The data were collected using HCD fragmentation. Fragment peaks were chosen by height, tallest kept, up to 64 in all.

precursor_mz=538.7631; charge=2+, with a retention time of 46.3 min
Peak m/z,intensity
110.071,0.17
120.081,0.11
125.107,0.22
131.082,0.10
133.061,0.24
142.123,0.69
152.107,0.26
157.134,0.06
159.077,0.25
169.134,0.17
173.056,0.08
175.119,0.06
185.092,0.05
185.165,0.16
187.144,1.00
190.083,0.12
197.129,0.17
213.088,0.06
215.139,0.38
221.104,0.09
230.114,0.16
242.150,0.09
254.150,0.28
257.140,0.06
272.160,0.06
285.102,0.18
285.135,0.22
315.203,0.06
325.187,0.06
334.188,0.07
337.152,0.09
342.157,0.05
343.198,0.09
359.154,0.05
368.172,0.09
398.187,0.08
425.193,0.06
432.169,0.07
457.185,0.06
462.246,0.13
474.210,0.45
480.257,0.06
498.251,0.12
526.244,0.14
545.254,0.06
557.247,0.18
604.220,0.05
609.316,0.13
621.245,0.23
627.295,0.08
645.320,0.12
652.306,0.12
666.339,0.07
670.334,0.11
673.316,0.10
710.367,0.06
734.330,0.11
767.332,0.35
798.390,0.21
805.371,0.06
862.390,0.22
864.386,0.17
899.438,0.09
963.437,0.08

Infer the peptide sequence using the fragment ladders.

Converting the precursor at m/z 538.7631 (2+) to neutral mass gives 1075.512 Da.

y series, reading in from the C-terminus, initial value water plus a proton (19.018):
y1 133.061: +114.043 = N
y2 190.083: +57.022 = G
y3 337.152: +147.069 = F
y4 474.210: +137.058 = H
y5 621.245: +147.035 = M(+15.99)
y6 734.330: +113.085 = L/I
y7 805.371: +71.041 = A
y8 862.390: +57.019 = G
y9 963.437: +101.047 = T
Beyond the last y ion, up to the whole peptide (MH+): 113.08 = L/I

b series, read from the N-terminus, starting from a proton (1.007):
b2 215.139: +214.132 = possibly L/I + T
b3 272.160: +57.021 = G
b4 343.198: +71.038 = A

Spectrum assigned to LTGAIM(ox)HFGN (calc. 1075.512 Da). The masses do not tell L from I, so that choice is not read from the ladders.

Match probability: 0.99
Explained peaks:
Imm-H 110.071
Imm-F 120.081
TG-CO internal 131.082
y1 133.061
TG internal 159.077
y2-NH3 173.056
a2 187.144
y2 190.083
b2-H2O 197.129
b2 215.139
TGA internal 230.114
GAI internal 242.150
b3-H2O 254.150
HF-CO internal 257.140
b3 272.160
M(ox)H internal 285.102
HF internal 285.135
a4 315.203
b4-H2O 325.187
y3 337.152
HFG internal 342.157
b4 343.198
y6-NH3 2+ 359.154
IM(ox)H internal 398.187
M(ox)HF internal 432.169
y4-NH3 457.185
y4 474.210
IM(ox)HF internal 545.254
y5-CH4SO 557.247
y5-NH3 604.220
y5 621.245
y6-CH4SO 670.334
y6 734.330
y8-CH4SO 798.390
y7 805.371
y8 862.390
y9-CH4SO 899.438
y9 963.437